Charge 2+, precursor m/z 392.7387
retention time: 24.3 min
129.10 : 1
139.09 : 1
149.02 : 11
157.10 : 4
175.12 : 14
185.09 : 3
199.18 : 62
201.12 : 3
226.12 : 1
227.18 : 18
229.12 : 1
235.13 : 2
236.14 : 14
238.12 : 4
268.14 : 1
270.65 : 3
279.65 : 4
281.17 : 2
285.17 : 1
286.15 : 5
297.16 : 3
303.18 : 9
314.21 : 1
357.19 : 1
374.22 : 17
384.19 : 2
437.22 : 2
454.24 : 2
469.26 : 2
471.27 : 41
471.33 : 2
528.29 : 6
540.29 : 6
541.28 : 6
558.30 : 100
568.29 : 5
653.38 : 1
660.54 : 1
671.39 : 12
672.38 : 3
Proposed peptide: LLSPAQR
Match probability: 99%
Formula: C34H61N11O10 | Bonds covered: 6 of 6 | Order taken from the database: none
Annotated peaks: 558.30 y_5, 199.18 a_2, 471.27 y_4, 227.18 b_2, 374.22 y_3, 175.12 y_1, 236.14 y_4²⁺, 671.39 y_6, 303.18 y_2, 540.29 y_5-H2O, 541.28 y_5-NH3, 286.15 y_2-NH3, 157.10 int. SP-CO, 279.65 y_5²⁺, 270.65 y_5-H2O²⁺, 185.09 int. SP, 297.16 int. PAQ, 201.12 int. LS, 454.24 y_4-NH3, 384.19 int. SPAQ, 314.21 b_3, 357.19 y_3-NH3, 285.17 y_2-H2O

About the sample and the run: Sample: Homo sapiens. Peptides were generated by digestion with trypsin. Dissociation method: HCD.